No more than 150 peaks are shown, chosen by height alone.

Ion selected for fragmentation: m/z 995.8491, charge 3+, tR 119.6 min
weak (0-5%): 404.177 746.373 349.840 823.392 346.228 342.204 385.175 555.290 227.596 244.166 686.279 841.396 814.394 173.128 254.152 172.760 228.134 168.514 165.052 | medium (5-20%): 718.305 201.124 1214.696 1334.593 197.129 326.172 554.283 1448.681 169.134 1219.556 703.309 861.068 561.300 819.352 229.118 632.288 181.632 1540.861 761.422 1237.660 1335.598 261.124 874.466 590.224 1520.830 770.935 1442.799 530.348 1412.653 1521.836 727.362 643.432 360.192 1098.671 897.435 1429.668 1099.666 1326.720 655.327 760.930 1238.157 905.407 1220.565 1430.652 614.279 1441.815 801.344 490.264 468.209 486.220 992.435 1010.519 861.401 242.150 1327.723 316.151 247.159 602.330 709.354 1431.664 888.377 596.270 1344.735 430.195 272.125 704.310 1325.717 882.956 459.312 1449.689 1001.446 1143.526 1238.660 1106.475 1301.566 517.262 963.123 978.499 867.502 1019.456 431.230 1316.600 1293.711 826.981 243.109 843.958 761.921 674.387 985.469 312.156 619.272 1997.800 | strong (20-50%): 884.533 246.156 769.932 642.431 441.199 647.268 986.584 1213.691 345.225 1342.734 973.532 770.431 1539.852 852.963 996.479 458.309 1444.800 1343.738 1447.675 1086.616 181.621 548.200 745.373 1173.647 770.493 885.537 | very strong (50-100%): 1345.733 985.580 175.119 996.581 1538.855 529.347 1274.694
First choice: DLSSTQLC(+57.02)SNLDLPVEDLTNQIALVAR [very strong, 99%]
Monoisotopic mass: 2984.5125 Da
Precursor mass error: +4.4 ppm
Intensity explained: 60%
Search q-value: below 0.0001
Order not fixed by the main ion series: D1-L2, S4-Q6
Fragment assignments:
169.134,internal PV-CO
175.119,y(1)
197.129,internal PV
201.124,a(2)
228.134,internal NL
229.118,b(2)
242.150,internal QL
243.109,internal NQ
246.156,y(2)
247.159,y(2) 13C
316.151,b(3)
326.172,internal DLP
342.204,internal LDL
345.225,y(3)
346.228,y(3) 13C
385.175,b(4)-H2O
404.177,internal SSTQ
430.195,internal SNLD
441.199,internal PVED
458.309,y(4)
459.312,y(4) 13C
486.220,b(5)-H2O
529.347,y(5)
530.348,y(5) 13C
554.283,internal PVEDL
555.290,internal PVEDL 13C
614.279,b(6)-H2O
632.288,b(6)
642.431,y(6)
643.432,y(6) 13C
655.327,internal PVEDLT
727.362,b(7)-H2O
745.373,b(7)
746.373,b(7) 13C
760.930,y(14)-H2O++
761.422,y(14)-NH3++
761.921,y(14)-NH3++ 13C
769.932,y(14)++
770.431,y(14)++ 13C
770.493,y(7)
770.935,y(14)++ 13C2
867.502,y(8)-NH3
884.533,y(8)
885.537,y(8) 13C
888.377,b(8)-NH3
905.407,b(8)
985.580,y(9)
986.584,y(9) 13C
992.435,b(9)
1098.671,y(10)
1099.666,y(10) 13C
1106.475,b(10)
1213.691,y(11)
1214.696,y(11) 13C
1219.556,b(11)
1220.565,b(11) 13C
1325.717,y(12)-NH3
1326.720,y(12)-NH3 13C
1327.723,y(12)-NH3 13C2
1334.593,b(12)
1335.598,b(12) 13C
1342.734,y(12)
1343.738,y(12) 13C
1344.735,y(12) 13C2
1429.668,b(13)-H2O
1430.652,b(13)-NH3
1431.664,b(13)-NH3 13C
1441.815,y(13)
1447.675,b(13)
1448.681,b(13) 13C
1449.689,b(13) 13C2
1538.855,y(14)
1539.852,y(14) 13C
1540.861,y(14) 13C2

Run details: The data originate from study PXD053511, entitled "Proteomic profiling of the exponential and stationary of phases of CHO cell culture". The sample was obtained from Cricetulus griseus. Conditions of this sample: strain: CHO-K1GS (non-antibody producing); material: cell pellet; medium: CD FortiCHO with 4 mM L-glutamine; treatment: cycloheximide before harvest; dose: 100 µg/ml for 5 min; time: 96 h (exponential phase). Digestion: trypsin. MS/MS on Orbitrap Eclipse, fragmentation by HCD.